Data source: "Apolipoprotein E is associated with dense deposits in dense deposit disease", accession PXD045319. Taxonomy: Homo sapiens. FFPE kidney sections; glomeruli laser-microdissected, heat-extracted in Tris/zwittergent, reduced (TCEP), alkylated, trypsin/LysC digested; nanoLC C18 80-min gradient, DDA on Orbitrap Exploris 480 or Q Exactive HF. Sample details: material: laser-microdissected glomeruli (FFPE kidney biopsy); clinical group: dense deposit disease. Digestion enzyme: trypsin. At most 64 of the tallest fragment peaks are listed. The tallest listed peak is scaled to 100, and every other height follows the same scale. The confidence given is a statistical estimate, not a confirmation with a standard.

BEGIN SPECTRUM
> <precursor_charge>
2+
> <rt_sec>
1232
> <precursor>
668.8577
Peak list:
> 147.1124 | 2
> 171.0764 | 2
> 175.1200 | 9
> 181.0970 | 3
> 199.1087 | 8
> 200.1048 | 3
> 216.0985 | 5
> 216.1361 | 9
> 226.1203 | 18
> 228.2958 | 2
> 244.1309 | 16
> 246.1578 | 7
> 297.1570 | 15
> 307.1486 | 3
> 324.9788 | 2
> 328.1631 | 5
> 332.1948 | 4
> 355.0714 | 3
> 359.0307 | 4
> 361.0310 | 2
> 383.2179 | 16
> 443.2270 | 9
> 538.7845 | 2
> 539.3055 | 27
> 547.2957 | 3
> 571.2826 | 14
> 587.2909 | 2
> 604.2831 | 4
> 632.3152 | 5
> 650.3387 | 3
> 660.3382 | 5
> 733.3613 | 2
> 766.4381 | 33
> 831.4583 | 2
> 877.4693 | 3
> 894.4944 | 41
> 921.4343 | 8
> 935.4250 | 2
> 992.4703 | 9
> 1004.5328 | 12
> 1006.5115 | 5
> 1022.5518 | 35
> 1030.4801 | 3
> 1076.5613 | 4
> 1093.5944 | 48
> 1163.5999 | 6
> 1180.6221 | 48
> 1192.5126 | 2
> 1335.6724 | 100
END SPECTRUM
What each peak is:
- 175.12: y1
- 246.16: y2
- 383.22: y3
- 539.31: y5
- 766.44: y7
- 894.49: y8
- 1022.55: y9
- 1093.59: y10
- 547.30: y10++
- 1180.62: y11
- 244.13: b2
- 443.23: b4
- 571.28: b5
- 650.34: y6-NH3
- 877.47: y8-NH3
- 1076.56: y10-NH3
- 538.78: y10-NH3++
- 1163.60: y11-NH3
- 226.12: b2-H2O
- 297.16: b3-H2O
- 216.14: a2
- 660.34: precursor-NH3++
- 200.10: internal-AQ
- 328.16: internal-AQQ
Suggested sequence: [Carbamidomethyl]-VSAQQVQGVHAR - 80%
Precursor neutral mass: 1335.701 Da